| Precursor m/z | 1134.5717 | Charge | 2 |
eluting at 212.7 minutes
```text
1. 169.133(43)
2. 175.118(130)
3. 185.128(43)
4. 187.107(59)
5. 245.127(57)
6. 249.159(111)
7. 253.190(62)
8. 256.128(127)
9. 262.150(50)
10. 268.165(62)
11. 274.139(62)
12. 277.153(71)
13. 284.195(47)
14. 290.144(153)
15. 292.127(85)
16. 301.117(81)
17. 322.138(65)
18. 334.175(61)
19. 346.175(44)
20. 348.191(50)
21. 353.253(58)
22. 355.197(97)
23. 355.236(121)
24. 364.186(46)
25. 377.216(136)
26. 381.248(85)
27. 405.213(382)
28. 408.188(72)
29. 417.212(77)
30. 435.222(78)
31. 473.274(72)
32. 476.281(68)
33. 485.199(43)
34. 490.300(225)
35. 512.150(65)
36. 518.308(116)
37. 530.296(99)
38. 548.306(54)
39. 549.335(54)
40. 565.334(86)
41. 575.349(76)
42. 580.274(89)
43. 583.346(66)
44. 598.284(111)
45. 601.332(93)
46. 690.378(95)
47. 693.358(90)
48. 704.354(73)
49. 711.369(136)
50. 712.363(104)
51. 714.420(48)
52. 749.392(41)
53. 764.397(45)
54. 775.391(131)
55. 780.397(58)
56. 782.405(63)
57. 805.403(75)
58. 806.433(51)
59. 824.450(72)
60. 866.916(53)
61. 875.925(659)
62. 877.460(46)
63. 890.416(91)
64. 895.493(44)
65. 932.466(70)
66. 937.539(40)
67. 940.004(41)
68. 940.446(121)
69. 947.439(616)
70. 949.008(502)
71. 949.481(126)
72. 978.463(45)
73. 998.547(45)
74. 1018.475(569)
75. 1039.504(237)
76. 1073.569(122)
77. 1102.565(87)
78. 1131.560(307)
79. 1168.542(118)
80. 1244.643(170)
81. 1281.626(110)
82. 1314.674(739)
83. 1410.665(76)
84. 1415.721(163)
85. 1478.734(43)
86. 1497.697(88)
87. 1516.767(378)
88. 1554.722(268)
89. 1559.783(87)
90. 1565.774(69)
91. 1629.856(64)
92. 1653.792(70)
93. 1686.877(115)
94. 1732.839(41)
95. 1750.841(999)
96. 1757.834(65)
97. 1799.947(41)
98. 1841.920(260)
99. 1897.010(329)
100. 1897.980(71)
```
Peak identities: {"y16": 1750.841, "y16++": 875.925, "b4": 405.213, "y14": 1554.722, "y9": 1039.504, "a4": 377.216, "y1": 175.118, "y10": 1168.542, "y11": 1281.626, "y6": 690.378, "y13": 1497.697, "internal-AYG": 292.127, "y12": 1410.665, "y5": 575.349, "y7": 805.403, "y17++": 932.466, "y15": 1653.792, "y4": 476.281, "internal-GLP": 268.165, "internal-YGL": 334.175, "y16-H2O++": 866.916, "y2": 262.150, "b3": 348.191, "b7": 714.420, "b2": 185.128, "y16-H2O": 1732.839}
Peptide: IAYGLPVGSELEYADDVTLSR - very strong, 99%
Formula: C101H158N24O35
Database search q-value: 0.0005

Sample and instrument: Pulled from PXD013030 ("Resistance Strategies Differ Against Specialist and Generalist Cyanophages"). Recorded for this sample: organism: Synechococcus; treatment: cyanophage infection. Digestion protease: trypsin. How were the spectra acquired? On Q Exactive, using HCD.